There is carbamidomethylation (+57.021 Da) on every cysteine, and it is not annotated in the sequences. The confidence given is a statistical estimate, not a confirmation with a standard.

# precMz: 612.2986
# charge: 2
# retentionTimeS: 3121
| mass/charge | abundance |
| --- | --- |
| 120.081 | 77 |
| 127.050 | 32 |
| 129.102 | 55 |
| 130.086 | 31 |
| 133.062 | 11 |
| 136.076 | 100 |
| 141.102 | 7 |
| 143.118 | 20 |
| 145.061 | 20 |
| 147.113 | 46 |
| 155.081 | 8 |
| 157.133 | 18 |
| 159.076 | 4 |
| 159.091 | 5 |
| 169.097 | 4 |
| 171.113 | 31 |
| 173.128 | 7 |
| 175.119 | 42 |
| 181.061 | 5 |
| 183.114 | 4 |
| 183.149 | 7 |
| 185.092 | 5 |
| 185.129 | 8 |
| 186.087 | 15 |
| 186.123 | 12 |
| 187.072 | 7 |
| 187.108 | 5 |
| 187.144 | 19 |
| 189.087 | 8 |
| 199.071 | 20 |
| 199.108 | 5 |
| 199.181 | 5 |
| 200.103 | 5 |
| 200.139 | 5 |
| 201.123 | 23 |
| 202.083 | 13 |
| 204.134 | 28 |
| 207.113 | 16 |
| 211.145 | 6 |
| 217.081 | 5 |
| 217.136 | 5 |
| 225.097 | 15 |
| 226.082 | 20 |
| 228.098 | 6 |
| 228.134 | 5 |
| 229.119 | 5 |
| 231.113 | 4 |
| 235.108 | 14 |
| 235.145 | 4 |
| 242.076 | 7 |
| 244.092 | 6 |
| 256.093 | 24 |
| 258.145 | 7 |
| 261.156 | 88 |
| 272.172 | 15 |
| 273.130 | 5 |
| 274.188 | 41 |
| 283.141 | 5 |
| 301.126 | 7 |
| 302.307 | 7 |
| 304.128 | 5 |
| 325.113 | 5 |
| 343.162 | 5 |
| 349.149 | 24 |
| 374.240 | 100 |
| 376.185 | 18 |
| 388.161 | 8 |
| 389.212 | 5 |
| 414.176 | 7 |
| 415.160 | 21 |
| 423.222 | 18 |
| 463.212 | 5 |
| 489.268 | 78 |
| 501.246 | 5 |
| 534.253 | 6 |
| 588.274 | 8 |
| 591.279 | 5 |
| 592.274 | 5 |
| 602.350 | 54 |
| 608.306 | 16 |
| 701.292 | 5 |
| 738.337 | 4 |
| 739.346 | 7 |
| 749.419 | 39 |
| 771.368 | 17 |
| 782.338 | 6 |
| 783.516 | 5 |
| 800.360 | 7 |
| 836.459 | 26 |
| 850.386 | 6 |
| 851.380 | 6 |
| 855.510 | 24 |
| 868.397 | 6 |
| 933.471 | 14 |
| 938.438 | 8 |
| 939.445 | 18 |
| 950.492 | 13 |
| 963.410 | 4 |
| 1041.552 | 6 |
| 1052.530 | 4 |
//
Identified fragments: 147.113: y1 +K | 204.134: y2 +G | 261.156: y3 +G | 374.240: y4 +L | 489.268: y5 +D | 602.350: y6 +I | 749.419: y7 +F | 836.459: y8 +S | 950.492: y9 +N | 145.061: b2 +GS | 129.102: y1-H2O | 130.086: y1-NH3 | 186.123: y2-H2O | 187.108: y2-NH3 | 933.471: y9-NH3 | 127.050: b2-H2O | 256.093: b3-H2O | 143.118: internal LG-CO | 171.113: internal LG | 189.087: internal SE-CO | 199.071: internal SE-H2O | 201.123: internal ID-CO | 202.083: internal NS | 207.113: internal SF-CO | 217.081: internal SE | 226.082: internal EN-H2O | 228.134: internal LGG | 229.119: internal ID | 235.108: internal SF | 244.092: internal EN | 343.162: internal DLGG | 349.149: internal NSF | 376.185: internal FID | 120.081: imm F
Candidate peptides:
1) GSENSFIDLGGK: almost certain
Modifications: none
Monoisotopic mass: 1222.5830 Da
Precursor error: -0.3 ppm
Matched intensity: 59%
Bonds covered: 10 of 11
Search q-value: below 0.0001
Species: Mus musculus
Observed mass: 1222.583 Da
Stretches of unproven order: G1-S2

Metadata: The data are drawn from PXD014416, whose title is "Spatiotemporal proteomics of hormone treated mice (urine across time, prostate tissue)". Species of origin: Mus musculus. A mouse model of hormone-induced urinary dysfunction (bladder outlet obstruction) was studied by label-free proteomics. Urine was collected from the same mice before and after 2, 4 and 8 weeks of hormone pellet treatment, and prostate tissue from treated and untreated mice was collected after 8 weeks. Sample details: material: prostate; treatment: untreated; time: 8 weeks. The proteins were cleaved with trypsin. Spectra from Q Exactive, fragmentation method HCD.